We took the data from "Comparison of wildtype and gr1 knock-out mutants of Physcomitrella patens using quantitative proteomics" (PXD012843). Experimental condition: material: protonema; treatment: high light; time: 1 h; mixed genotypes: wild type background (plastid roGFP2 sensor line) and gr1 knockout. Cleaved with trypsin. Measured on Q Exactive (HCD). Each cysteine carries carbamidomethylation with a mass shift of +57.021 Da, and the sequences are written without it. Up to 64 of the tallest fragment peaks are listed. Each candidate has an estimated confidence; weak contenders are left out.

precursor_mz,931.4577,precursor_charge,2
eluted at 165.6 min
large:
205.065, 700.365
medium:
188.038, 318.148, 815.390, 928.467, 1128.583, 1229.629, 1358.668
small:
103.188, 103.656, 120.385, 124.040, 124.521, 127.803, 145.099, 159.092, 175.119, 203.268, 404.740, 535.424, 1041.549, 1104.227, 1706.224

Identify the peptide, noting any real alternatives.
GM[+15.9949]LWETSLLDPEEGIR (near certain)

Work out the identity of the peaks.
175.119  y1+ +R
700.365  y6+
815.390  y7+ +D
928.467  y8+ +L
1041.549  y9+ +L
1128.583  y10+ +S
1229.629  y11+ +T
1358.668  y12+ +E
205.065  b2+ +GM[+15.9949]
318.148  b3+ +L
159.092  immonium W

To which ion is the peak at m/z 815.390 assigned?
That's y7+ at m/z 815.390, in other words the last 7 residues (DPEEGIR), charge 1+.

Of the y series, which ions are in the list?
y1, y6, y7, y8, y9, y10, y11 and y12.

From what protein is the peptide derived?
Citrate synthase (LOC112290662, A9RZ27), residues 79 to 94.

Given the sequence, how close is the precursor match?
The theoretical m/z is 931.4537, which gives an error of +4.3 ppm.